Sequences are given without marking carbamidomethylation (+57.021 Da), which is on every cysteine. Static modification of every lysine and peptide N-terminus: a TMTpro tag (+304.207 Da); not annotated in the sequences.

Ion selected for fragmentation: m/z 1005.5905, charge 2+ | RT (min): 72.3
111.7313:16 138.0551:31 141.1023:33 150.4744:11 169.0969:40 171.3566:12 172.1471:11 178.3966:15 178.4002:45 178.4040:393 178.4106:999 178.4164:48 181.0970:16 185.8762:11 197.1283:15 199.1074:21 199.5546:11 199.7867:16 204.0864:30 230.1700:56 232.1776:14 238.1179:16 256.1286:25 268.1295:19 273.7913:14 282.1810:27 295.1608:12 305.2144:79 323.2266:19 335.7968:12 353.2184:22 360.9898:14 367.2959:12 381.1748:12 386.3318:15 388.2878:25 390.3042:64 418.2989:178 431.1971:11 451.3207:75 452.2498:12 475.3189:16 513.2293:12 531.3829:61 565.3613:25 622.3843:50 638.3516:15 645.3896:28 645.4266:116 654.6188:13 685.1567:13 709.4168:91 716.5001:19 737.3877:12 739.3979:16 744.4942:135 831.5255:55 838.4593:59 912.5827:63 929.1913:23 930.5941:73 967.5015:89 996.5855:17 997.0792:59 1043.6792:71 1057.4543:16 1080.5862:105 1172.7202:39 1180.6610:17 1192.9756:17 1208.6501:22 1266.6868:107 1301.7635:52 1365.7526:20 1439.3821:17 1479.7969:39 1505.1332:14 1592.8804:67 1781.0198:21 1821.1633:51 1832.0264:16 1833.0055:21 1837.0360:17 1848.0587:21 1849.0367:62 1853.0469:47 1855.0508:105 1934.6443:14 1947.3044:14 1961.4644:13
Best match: ILNVSVIEESGNK - 0.99
Elemental formula: C76[13C]14H154N18[15N]4O28; Calculated mass: 2009.1654 Da; Precursor error: +0.5 ppm; Bond coverage: 12 of 12; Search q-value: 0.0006
Peak identities:
m/z 451.3207: y1
m/z 565.3613: y2
m/z 622.3843: y3
m/z 709.4168: y4
m/z 838.4593: y5
m/z 967.5015: y6
m/z 1080.5862: y7
m/z 1266.6868: y9
m/z 1365.7526: y10
m/z 1479.7969: y11
m/z 1592.8804: y12
m/z 418.2989: b1
m/z 531.3829: b2
m/z 645.4266: b3
m/z 744.4942: b4
m/z 831.5255: b5
m/z 930.5941: b6
m/z 1043.6792: b7
m/z 1172.7202: b8
m/z 1301.7635: b9
m/z 912.5827: b6-H2O
m/z 390.3042: a1
m/z 716.5001: a4
m/z 996.5855: precursor-H2O(2+)
m/z 997.0792: precursor-NH3(2+)
m/z 305.2144: intact tag

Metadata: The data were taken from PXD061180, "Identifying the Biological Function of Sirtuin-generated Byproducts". The sample was obtained from Homo sapiens. The proteins were cleaved with trypsin. The mass spectrometer used was Orbitrap Fusion Lumos, with HCD as the fragmentation method.